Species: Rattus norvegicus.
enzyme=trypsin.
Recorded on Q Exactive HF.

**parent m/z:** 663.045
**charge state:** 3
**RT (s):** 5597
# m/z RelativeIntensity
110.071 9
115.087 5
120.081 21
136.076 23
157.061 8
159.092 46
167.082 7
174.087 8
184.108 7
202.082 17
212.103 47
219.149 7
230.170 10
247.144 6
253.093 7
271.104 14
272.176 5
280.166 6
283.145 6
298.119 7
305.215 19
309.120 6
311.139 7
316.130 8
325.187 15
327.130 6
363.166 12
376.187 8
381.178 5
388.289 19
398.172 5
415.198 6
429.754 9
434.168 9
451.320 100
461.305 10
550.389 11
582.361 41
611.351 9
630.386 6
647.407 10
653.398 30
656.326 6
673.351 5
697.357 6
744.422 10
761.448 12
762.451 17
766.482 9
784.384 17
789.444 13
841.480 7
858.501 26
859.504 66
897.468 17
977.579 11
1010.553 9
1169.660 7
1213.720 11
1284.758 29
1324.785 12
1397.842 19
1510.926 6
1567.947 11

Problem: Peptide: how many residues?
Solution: The peptide is 15 residues long.

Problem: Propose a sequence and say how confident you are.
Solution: SPLTQEQLIPNLAMK(tmtpro)
Chance of being right: 0.99

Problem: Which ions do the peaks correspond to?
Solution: 167.08 = b2-H2O, 280.17 = b3-H2O, 305.22 = cleaved tag, 325.19 = int IPN, 451.32 = y1, 582.36 = y2, 653.40 = y3, 656.33 = b6, 697.36 = int PLTQEQ, 766.48 = y4, 784.38 = b7, 897.47 = b8, 977.58 = y6, 1010.55 = b9

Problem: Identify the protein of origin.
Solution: E3 ubiquitin-protein ligase CHIP (Stub1, A6HD62), residues 274 to 288.

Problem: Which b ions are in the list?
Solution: b6, b7, b8 and b9.